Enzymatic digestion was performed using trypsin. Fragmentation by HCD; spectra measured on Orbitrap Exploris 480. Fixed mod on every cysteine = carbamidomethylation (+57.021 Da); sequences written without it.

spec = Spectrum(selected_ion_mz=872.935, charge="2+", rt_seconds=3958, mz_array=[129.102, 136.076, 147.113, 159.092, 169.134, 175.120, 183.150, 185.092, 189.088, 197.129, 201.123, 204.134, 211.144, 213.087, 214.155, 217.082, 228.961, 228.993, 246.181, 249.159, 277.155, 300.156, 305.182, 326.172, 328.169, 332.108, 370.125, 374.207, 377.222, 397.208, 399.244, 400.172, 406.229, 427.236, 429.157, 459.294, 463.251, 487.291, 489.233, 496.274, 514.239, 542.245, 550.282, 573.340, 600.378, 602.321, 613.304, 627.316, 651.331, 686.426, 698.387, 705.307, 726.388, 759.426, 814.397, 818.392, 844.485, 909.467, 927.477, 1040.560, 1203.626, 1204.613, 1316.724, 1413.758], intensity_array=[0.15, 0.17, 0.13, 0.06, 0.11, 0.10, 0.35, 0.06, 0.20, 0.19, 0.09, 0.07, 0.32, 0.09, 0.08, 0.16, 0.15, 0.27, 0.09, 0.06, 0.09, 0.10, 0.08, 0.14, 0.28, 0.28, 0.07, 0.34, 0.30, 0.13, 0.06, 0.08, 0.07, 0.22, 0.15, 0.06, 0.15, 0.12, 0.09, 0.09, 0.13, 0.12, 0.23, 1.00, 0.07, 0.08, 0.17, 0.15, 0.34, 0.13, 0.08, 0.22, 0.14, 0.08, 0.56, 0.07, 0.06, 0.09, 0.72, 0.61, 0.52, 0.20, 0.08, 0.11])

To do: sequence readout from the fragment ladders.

Precursor (2+) at m/z 872.935: neutral mass 1743.855 Da.

y ladder (C-terminus first), start = water + proton (19.018):
y1 147.113: +128.095 = K
y2 204.134: +57.021 = G
y3 305.182: +101.048 = T
y4 406.229: +101.047 = T
y5 463.251: +57.022 = G
y6 550.282: +87.031 = S
y7 651.331: +101.049 = T
y8 814.397: +163.066 = Y
y9 927.477: +113.080 = L/I
y10 1040.560: +113.083 = L/I
y11 1203.626: +163.066 = Y
y13 1413.758: +210.132 = a gap consistent with L/I + P
Remainder from the last y ion to MH+: 331.10 = a gap, not read here

From a start of one proton (1.007), the b ions read from the N-terminal end:
b2 217.082: +216.075 = a gap consistent with D + T, or E + S
b3 332.108: +115.026 = D
b4 429.157: +97.049 = P
b5 542.245: +113.088 = L/I
b6 705.307: +163.062 = Y
b7 818.392: +113.085 = L/I

What the steps support is {216.075}DPLYLLYTSGTTGK; they leave the rest open. Each L may be isoleucine.

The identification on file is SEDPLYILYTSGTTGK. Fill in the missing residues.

SE weighs 216.075, for the gap of 216.075.
Peptide mass: 1743.857 Da (calculated).

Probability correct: 0.99
Fragment assignments: 129.102 = y1-H2O; 136.076 = imm. Y; 147.113 = y1; 183.150 = internal PL-CO; 185.092 = internal DP-CO; 189.088 = a2; 204.134 = y2; 211.144 = internal PL; 213.087 = internal DP; 217.082 = b2; 249.159 = internal LY-CO; 277.155 = internal LY; 305.182 = y3; 326.172 = internal DPL; 332.108 = b3; 374.207 = internal PLY; 406.229 = y4; 429.157 = b4; 463.251 = y5; 487.291 = internal PLYI; 489.233 = internal DPLY; 542.245 = b5; 550.282 = y6; 600.378 = internal PLYIL; 602.321 = y11 2+; 651.331 = y7; 705.307 = b6; 814.397 = y8; 818.392 = b7; 909.467 = y9-H2O; 927.477 = y9; 1040.560 = y10; 1203.626 = y11; 1413.758 = y13